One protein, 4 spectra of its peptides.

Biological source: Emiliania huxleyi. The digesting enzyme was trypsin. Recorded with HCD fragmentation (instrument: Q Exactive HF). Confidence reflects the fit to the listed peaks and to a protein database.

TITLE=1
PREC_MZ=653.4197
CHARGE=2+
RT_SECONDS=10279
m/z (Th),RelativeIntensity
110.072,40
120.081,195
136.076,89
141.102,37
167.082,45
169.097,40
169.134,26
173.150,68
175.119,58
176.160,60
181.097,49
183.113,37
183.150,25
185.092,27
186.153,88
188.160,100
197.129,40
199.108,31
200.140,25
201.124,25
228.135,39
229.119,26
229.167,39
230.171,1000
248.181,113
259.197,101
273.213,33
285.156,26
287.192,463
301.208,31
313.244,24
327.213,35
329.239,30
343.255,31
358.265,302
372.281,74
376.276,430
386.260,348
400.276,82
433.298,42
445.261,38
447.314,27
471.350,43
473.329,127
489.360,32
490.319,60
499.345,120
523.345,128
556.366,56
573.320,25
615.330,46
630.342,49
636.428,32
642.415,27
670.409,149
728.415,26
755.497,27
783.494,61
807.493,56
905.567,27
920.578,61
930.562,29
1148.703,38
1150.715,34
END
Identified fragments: 376.276 = y1, 523.345 = y2, 636.428 = y3, 807.493 = y5, 920.578 = y6, 287.192 = b1, 386.260 = b2, 499.345 = b3, 556.366 = b4, 670.409 = b5, 783.494 = b6, 930.562 = b7, 259.197 = a1, 358.265 = a2, 471.350 = a3, 642.415 = a5, 755.497 = a6, 200.140 = internal NL-CO, 228.135 = internal NL, 285.156 = internal IGN, 120.081 = immonium F, 230.171 = intact tag
Sequence: [TMT6plex]-GVIGNLFK[TMT6plex] (0.99)

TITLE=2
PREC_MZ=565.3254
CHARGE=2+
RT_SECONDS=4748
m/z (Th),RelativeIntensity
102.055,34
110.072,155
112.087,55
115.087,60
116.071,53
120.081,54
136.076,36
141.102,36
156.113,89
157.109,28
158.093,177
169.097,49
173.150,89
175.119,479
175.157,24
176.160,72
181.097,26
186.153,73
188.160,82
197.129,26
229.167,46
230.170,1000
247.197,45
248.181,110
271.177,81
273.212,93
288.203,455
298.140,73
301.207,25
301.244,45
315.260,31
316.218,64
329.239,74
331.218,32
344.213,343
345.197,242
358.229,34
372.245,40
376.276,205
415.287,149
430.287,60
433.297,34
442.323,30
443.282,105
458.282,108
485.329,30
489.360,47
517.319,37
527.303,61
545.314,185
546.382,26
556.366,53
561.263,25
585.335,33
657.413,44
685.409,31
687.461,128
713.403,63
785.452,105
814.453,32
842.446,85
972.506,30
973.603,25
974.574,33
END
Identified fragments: 175.119 = y1, 288.203 = y2, 585.335 = y5, 785.452 = y7, 345.197 = b1, 458.282 = b2, 545.314 = b3, 713.403 = b5, 842.446 = b6, 157.109 = y1-H2O, 158.093 = y1-NH3, 271.177 = y2-NH3, 527.303 = b3-H2O, 430.287 = a2, 517.319 = a3, 685.409 = a5, 814.453 = a6, 298.140 = internal PAE, 102.055 = immonium E, 112.087 = immonium R-NH3, 230.170 = intact tag
Sequence: [TMT6plex]-DLSPAELR (0.99)

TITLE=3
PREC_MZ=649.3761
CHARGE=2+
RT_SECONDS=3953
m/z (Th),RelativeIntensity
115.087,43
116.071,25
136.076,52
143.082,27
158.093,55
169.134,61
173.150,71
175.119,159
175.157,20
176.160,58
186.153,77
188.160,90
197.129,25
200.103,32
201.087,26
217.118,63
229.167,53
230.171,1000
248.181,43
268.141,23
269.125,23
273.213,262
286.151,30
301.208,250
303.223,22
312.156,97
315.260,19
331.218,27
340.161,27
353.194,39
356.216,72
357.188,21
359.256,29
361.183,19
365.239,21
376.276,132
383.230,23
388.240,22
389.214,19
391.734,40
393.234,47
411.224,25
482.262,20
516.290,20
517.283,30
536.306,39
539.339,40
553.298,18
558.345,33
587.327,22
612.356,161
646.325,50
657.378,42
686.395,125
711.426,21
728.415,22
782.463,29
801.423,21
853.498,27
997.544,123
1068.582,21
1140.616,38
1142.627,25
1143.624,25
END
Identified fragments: 175.119 = y1, 516.290 = y5, 587.327 = y6, 686.395 = y7, 801.423 = y8, 997.544 = y10, 301.208 = b1, 612.356 = b4, 711.426 = b5, 782.463 = b6, 853.498 = b7, 158.093 = y1-NH3, 286.151 = y2-NH3, 357.188 = y3-NH3, 273.213 = a1, 312.156 = internal PVD, 411.224 = internal PVDV, 482.262 = internal PVDVA, 553.298 = internal PVDVAA, 230.171 = intact tag
Sequence: [TMT6plex]-APVDVAAAAQR (0.99)

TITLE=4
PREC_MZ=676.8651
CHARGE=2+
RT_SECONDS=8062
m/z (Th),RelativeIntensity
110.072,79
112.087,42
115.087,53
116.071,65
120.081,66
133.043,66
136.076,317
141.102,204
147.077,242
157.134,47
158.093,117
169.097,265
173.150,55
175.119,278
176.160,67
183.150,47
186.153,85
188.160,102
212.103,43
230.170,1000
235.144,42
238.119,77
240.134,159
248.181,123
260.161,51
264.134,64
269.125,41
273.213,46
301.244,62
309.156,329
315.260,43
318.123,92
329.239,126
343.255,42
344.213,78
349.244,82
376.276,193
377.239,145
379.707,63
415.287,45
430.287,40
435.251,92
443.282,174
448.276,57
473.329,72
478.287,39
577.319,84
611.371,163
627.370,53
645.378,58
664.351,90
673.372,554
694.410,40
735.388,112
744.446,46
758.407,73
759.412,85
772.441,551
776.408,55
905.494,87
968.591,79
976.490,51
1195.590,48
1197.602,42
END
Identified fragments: 175.119 = y1, 776.408 = y7, 976.490 = y9, 377.239 = b1, 448.276 = b2, 577.319 = b3, 664.351 = b4, 735.388 = b5, 905.494 = b7, 158.093 = y1-NH3, 318.123 = y2-NH3, 379.707 = y7-H2O++, 349.244 = a1, 112.087 = immonium R-NH3, 120.081 = immonium F, 133.043 = immonium C(cam), 230.170 = intact tag
Sequence: [TMT6plex]-FAESALGLC[Carbamidomethyl]R (0.99)

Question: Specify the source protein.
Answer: SAP domain-containing protein (EHUX00137_LOCUS41950, A0A7S3TPZ4).

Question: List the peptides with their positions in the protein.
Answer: DLSPAELR (141-148), GVIGNLFK (289-296), APVDVAAAAQR (329-339), FAESALGLCR (414-423).

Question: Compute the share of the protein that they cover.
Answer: 37 out of 694 residues (5%).